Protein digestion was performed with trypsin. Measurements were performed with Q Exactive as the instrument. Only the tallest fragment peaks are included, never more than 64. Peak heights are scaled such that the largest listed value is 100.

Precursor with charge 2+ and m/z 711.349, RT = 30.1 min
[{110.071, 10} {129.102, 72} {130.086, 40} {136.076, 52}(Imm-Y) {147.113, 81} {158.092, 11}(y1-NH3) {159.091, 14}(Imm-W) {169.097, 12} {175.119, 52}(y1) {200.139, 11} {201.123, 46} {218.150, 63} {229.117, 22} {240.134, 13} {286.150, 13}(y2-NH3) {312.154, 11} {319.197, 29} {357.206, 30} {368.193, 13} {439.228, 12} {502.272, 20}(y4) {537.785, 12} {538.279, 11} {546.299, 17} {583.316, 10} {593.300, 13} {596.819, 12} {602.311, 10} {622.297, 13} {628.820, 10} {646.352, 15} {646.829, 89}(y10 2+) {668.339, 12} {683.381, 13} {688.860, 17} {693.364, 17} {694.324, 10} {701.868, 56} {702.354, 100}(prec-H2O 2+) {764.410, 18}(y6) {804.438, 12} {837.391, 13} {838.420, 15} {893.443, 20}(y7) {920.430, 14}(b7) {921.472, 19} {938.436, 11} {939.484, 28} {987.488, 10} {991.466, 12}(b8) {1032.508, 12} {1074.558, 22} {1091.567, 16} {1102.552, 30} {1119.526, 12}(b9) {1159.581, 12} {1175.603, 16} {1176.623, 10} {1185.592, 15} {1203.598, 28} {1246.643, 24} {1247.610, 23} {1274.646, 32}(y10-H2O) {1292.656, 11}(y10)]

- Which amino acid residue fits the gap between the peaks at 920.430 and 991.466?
  The peaks are 71.036 apart, matching alanine (A) with residue mass 71.037.

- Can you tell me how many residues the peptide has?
  11 residues in total.

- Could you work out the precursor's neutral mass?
  In daltons, 1420.683, from (m/z − 1.00728) × 2.

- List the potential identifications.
  EGWREYVAQQR [firm, 99%]

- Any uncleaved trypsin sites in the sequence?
  The number of missed sites is 1: after R4.

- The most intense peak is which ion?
  Assignment for m/z 702.354: prec-H2O 2+, i.e. the whole peptide after loss of water.

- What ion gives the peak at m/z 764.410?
  m/z 764.410 is labelled y6, which refers to the last 6 residues (YVAQQR), charge 1+.

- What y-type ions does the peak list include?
  y1, y4, y6, y7 and y10.